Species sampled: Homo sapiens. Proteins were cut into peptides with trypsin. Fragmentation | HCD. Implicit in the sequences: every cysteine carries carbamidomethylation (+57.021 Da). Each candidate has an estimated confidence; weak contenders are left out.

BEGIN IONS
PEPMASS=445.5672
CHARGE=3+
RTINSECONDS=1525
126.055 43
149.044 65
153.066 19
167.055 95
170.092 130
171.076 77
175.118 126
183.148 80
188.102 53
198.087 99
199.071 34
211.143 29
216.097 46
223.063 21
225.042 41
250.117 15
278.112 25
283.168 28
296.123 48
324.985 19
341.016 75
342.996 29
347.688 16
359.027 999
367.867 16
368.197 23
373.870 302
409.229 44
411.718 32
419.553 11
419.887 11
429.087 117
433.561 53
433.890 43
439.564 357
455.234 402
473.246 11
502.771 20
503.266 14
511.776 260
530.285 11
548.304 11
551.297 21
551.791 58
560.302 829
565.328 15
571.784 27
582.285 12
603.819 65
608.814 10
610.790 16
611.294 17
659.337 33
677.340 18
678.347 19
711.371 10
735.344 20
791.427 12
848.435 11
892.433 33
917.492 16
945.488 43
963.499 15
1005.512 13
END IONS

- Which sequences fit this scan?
  QSPLSQERPHR (very high)

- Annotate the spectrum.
  175.118: y1
409.229: y3
565.328: y4
283.168: y4++
347.688: y5++
411.718: y6++
455.234: y7++
511.776: y8++
560.302: y9++
373.870: y9+++
603.819: y10++
216.097: b2
548.304: y4-NH3
677.340: y5-NH3
892.433: y7-NH3
502.771: y8-H2O++
551.297: y9-H2O++
551.791: y9-NH3++
198.087: b2-H2O
199.071: b2-NH3
296.123: b3-NH3
1005.512: b9-H2O
571.784: b10-H2O++
188.102: a2
439.564: parent-H2O+++
183.148: PL-CO internal
211.143: PL internal
711.371: PLSQER internal